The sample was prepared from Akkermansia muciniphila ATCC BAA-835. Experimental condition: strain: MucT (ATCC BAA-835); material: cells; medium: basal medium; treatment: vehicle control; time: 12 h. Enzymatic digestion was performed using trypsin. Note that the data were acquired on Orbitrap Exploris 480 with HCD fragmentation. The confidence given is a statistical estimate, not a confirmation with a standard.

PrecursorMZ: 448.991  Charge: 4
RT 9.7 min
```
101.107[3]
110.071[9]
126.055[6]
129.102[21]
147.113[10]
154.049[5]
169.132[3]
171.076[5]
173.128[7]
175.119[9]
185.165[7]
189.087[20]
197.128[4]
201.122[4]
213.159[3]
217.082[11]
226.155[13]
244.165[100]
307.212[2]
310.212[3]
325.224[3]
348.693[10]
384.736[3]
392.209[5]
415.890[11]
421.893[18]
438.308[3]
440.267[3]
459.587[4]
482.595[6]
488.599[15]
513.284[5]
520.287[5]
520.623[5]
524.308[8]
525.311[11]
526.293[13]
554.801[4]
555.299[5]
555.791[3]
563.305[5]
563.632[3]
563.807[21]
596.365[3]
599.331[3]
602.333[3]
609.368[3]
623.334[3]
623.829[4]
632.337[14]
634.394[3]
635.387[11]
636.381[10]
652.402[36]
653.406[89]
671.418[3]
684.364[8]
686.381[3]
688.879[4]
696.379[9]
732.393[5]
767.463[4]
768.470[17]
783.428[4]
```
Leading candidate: SEISIHTESGRPPARR
Confidence: very high, 99%
Modifications: none | Formula: C74H125N27O25 | Monoisotopic mass: 1791.9340 Da | Protein: Aerotolerance regulator N-terminal domain-containing protein (Amuc_1165, B2URA5) | Residues: 238-253 | Order not shown by the fragments: S1-E2, E8-R11, P12-R15
Assignments:
Imm-H	110.071
y1	175.119
a2	189.087
b2	217.082
y11(3+)	421.893
y12(3+)	459.587
y13(3+)	488.599
y9(2+)	513.284
y14(3+)	526.293
y10-H2O(2+)	554.801
y10-NH3(2+)	555.299
y10(2+)	563.807
y5	596.365
y11-H2O(2+)	623.334
y11-NH3(2+)	623.829
y11(2+)	632.337
y12(2+)	688.879
y13(2+)	732.393
Further peaks fit a co-eluting peptide: KPVIVDPK/2 at m/z 448.28, with y1 147.113, b2 226.155, y2 244.165, b3 325.224, b4 438.308, b6 652.402, y7 767.463